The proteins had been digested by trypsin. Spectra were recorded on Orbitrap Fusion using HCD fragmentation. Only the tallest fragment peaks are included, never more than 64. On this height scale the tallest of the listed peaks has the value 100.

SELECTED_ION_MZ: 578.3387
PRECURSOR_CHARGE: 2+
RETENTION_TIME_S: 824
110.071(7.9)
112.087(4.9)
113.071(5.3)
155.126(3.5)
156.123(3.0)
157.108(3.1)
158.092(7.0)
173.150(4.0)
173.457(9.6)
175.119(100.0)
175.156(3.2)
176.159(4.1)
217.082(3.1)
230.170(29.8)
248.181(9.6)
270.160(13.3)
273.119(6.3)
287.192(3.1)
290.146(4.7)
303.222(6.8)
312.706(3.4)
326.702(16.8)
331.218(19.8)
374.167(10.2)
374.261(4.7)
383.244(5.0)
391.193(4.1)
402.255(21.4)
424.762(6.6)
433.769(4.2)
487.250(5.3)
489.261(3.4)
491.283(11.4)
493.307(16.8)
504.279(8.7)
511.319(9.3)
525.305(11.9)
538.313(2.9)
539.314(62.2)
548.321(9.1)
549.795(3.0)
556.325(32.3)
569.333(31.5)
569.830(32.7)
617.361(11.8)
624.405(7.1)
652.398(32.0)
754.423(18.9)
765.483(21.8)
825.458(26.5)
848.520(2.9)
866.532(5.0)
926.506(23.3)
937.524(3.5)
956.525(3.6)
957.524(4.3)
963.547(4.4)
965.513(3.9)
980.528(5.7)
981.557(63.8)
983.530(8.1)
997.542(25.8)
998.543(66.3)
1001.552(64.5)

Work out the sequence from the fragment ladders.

For precursor m/z 578.3387 and charge 2+: neutral mass 1154.663 Da.

y series read C-terminus first; origin at water plus a proton (19.018):
y1 175.119: +156.101 = R
y2 290.146: +115.027 = D
y3 391.193: +101.047 = T
y4 504.279: +113.086 = L/I
y5 617.361: +113.082 = L/I
y6 754.423: +137.062 = H
y7 825.458: +71.035 = A
Interval from the last y ion to the full peptide (MH+): 330.21 = T with the terminal +229.16

With a proton (1.007) as the starting point, the b ladder from the N-terminus reads:
b1 331.218: +330.211 = T with the terminal +229.16
b2 402.255: +71.037 = A
b3 539.314: +137.059 = H
b4 652.398: +113.084 = L/I
b5 765.483: +113.085 = L/I
b6 866.532: +101.049 = T
b7 981.557: +115.025 = D
MH+ - H2O - last b ion: 156.10 = R

The peptide in the match is [+229.1629]-TAHILTDR, at 1154.661 Da by calculation. Telling L from I takes more than these masses.

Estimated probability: 99%
Interpreted peaks: 175.119 [y(1)]; 290.146 [y(2)]; 391.193 [y(3)]; 504.279 [y(4)]; 617.361 [y(5)]; 754.423 [y(6)]; 825.458 [y(7)]; 331.218 [b(1)]; 402.255 [b(2)]; 539.314 [b(3)]; 652.398 [b(4)]; 326.702 [b(4)^2+]; 765.483 [b(5)]; 383.244 [b(5)^2+]; 866.532 [b(6)]; 433.769 [b(6)^2+]; 981.557 [b(7)]; 491.283 [b(7)^2+]; 157.108 [y(1)-18]; 158.092 [y(1)-17]; 273.119 [y(2)-17]; 374.167 [y(3)-17]; 487.250 [y(4)-17]; 848.520 [b(6)-18]; 424.762 [b(6)-18^2+]; 963.547 [b(7)-18]; 303.222 [a(1)]; 374.261 [a(2)]; 511.319 [a(3)]; 624.405 [a(4)]; 569.333 [precursor-18^2+]; 569.830 [precursor-17^2+]; 217.082 [internal TD]; 110.071 [imm(H)]; 112.087 [imm(R-17)]; 230.170 [intact tag]